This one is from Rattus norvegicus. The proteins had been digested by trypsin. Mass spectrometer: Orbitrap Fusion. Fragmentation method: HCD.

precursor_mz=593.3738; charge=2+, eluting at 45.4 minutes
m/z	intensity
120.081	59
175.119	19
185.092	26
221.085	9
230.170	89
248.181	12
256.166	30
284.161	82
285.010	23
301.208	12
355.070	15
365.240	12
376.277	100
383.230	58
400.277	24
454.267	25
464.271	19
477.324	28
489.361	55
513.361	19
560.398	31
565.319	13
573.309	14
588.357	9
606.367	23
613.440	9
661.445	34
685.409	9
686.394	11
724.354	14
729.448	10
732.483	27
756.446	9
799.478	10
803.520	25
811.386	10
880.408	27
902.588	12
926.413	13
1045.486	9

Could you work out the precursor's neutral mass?
The m/z less the proton mass (1.00728), all multiplied by 2, is 1184.733 Da.

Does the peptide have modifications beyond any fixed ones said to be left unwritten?
Yes; acetylation on the N-terminus and a TMT 6/10/11-plex tag on K10.

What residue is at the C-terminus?
Lysine, written K.

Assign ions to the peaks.
b2 = 185.092; intact tag = 230.170; a3 = 256.166; b3 = 284.161; y1 = 376.277; b4 = 383.230; b5 = 454.267; y2 = 489.361; y3 = 560.398; y4 = 661.445; y5 = 732.483; y6 = 803.520; y7 = 902.588

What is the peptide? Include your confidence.
1. (ac)-AAVVAATALK(tmt) 0.99

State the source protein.
PNKD metallo-beta-lactamase domain containing (Pnkd, D3ZXB0), residues 2 to 11 (not unique: other genes encoding it, 1).

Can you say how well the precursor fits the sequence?
Expected m/z 593.3739; deviation -0.1 ppm.

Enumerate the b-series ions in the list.
b2, b3, b4 and b5.

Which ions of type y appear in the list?
y1, y2, y3, y4, y5, y6 and y7.